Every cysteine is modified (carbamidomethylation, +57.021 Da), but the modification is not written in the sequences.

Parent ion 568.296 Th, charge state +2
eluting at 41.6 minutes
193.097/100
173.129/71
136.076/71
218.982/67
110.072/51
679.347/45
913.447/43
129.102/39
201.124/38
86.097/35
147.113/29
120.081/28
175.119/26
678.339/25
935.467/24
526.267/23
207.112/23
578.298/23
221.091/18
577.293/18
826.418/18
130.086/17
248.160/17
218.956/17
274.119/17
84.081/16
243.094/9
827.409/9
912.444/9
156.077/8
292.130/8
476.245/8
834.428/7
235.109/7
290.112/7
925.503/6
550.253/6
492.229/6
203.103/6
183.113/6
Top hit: SLTTQLEDTK
Estimated probability: 0.99
Modifications: none | Monoisotopic mass: 1134.5768 Da | Backbone bonds with an ion: 5 of 9 | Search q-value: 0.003 | Observed mass: 1134.577 Da | Peptide ends: one end was not made by the enzyme
Assignments: 147.113 (y1), 248.160 (y2), 492.229 (y4), 834.428 (y7), 935.467 (y8), 201.124 (b2), 129.102 (y1-H2O), 130.086 (y1-NH3), 183.113 (b2-H2O), 173.129 (a2), 84.081 (imm(K-NH3)), 86.097 (imm(L/I))

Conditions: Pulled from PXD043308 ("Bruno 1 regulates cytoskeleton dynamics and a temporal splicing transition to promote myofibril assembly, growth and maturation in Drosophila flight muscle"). Sample organism: Drosophila melanogaster. Sample conditions: material: flight muscle. Protein digestion was performed with trypsin. Note that the data were acquired on Q Exactive HF with HCD fragmentation.